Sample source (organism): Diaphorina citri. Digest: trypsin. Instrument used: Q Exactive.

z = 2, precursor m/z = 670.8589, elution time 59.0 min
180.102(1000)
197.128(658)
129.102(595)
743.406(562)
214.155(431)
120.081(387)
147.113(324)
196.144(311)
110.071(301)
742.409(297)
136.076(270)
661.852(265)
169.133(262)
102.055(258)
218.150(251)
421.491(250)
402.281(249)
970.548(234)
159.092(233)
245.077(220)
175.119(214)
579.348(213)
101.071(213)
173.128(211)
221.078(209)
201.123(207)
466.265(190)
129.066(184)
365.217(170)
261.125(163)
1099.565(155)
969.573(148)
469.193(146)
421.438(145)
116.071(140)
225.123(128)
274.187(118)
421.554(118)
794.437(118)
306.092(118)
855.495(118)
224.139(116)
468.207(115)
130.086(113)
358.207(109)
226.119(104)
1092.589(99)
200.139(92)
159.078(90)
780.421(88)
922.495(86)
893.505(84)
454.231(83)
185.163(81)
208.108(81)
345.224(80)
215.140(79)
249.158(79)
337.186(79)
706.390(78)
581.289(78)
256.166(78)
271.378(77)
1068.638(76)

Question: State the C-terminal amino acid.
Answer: It is lysine (K).

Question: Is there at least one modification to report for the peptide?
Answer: Modifications to report: none.

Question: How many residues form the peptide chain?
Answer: Length: 11 residues.

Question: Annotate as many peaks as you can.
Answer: 101.071 -> a1, 102.055 -> imm. E, 120.081 -> imm. F, 129.102 -> y1-H2O, 130.086 -> y1-NH3, 136.076 -> imm. Y, 147.113 -> y1, 200.139 -> y2-H2O, 201.123 -> y2-NH3, 214.155 -> a2, 218.150 -> y2, 224.139 -> b2-H2O, 225.123 -> b2-NH3, 365.217 -> y3, 466.265 -> y4, 468.207 -> b4-H2O, 469.193 -> b4-NH3, 579.348 -> y5, 581.289 -> b5-H2O, 661.852 -> precursor-H2O++, 742.409 -> y6, 855.495 -> y7, 1099.565 -> y9

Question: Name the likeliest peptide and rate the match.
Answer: QIEDLYLTFAK
Match confidence: 99%
Also possible: none

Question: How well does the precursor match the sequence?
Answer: Using the theoretical m/z of 670.8585, one obtains an error of +0.7 ppm.